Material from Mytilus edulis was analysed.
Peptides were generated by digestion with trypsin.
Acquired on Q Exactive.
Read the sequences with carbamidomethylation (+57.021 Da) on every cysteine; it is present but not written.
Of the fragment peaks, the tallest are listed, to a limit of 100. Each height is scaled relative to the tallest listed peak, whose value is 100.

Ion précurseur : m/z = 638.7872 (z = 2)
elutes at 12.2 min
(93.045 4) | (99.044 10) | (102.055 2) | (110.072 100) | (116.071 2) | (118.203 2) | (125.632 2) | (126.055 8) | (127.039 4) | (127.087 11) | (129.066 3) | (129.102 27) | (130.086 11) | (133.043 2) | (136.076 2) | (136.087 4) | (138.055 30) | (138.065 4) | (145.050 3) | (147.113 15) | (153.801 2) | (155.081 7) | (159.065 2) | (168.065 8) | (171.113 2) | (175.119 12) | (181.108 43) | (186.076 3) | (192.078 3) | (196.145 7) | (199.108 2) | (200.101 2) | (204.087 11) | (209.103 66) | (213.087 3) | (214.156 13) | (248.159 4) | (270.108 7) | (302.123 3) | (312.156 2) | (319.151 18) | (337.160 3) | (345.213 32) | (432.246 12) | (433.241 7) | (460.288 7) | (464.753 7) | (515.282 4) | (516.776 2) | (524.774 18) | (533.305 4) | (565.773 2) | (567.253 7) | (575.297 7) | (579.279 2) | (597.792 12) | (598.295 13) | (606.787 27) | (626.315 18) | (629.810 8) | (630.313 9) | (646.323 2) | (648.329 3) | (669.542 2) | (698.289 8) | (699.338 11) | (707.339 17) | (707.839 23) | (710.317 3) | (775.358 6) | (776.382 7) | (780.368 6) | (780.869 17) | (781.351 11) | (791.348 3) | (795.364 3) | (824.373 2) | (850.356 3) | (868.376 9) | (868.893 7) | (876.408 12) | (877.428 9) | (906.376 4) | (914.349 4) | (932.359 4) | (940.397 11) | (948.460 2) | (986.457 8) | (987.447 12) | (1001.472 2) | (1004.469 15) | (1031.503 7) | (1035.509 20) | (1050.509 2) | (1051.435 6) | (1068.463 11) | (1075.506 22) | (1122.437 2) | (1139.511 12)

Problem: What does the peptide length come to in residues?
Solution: Residue count: 11.

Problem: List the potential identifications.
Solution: HAQTEMM(ox)SPTK (high, 98%)

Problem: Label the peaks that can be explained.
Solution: 147.113: y1, 248.159: y2, 345.213: y3, 432.246: y4, 579.279: y5, 710.317: y6, 940.397: y8, 1068.463: y9, 1139.511: y10, 209.103: b2, 337.160: b3, 567.253: b5, 698.289: b6, 932.359: b8, 129.102: y1-H2O, 130.086: y1-NH3, 515.282: y5-CH4SO, 646.323: y6-CH4SO, 775.358: y7-CH4SO, 876.408: y8-CH4SO, 1004.469: y9-CH4SO, 1051.435: y9-NH3, 1075.506: y10-CH4SO, 319.151: b3-H2O, 914.349: b8-H2O, 181.108: a2, 606.787: prec-CH4SO(2+), 102.055: imm E, 110.072: imm H

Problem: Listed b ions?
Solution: b2, b3, b5, b6 and b8.

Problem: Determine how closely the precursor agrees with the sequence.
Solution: The calculated m/z comes out at 638.7867, for an error of +0.9 ppm.